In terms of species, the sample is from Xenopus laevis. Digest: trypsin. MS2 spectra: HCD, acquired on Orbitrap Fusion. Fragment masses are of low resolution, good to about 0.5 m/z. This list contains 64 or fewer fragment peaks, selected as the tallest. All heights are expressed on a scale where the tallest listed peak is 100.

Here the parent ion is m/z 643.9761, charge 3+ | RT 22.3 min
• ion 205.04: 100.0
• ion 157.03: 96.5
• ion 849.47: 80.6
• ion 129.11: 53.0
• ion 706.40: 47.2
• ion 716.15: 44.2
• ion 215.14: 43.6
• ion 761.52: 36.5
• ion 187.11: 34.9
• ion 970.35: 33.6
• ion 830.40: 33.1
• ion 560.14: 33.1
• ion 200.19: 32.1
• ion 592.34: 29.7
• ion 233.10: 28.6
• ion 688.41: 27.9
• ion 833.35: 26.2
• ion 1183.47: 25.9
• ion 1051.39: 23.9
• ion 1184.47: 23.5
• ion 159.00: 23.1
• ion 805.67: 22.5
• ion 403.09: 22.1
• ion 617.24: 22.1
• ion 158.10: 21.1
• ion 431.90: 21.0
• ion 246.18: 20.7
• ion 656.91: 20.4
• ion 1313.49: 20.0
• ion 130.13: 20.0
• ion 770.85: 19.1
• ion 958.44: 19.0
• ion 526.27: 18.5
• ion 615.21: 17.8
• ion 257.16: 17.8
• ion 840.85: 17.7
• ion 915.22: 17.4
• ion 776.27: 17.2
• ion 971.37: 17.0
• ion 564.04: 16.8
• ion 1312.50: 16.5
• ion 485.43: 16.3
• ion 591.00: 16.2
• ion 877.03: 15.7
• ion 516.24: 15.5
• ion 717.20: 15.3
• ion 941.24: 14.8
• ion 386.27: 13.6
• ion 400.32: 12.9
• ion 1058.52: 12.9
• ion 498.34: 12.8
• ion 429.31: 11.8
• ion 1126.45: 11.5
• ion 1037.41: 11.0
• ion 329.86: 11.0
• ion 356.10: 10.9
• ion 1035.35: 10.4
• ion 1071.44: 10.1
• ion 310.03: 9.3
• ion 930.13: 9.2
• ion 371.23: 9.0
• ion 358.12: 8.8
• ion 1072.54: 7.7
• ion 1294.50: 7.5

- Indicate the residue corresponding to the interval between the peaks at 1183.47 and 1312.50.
  Difference 129.03, in line with glutamate (E) (residue mass 129.04).

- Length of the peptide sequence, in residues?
  The peptide has 18 residues.

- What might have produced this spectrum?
  TMSAQVEGGVHGLHSYEK
Match confidence: near certain, 99%
Not ruled out: none

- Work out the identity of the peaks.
  129.11  y1-H2O
205.04  a2
215.14  b2-H2O
233.10  b2
526.27  y4
564.04  y10++
592.34  y11++
656.91  y12++
706.40  y13++
761.52  y14-H2O++
770.85  y14++
776.27  y6
833.35  y7
849.47  y16++
915.22  y17++
970.35  y8
971.37  y8 isotope
1126.45  y10
1183.47  y11
1184.47  y11 isotope
1294.50  y12-H2O
1312.50  y12

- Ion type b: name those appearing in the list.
  b2.

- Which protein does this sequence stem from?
  Inosine-5'-monophosphate dehydrogenase (impdh2.L, A0A8J0UZ33), residues 523 to 540 (not unique: other genes encoding it, 1).

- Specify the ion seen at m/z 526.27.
  The annotation at m/z 526.27 is y4, which stands for the last 4 residues (SYEK), charge 1+.

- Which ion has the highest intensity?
  At m/z 205.04 the ion is a2, which denotes the first 2 residues (TM), charge 1+, minus CO.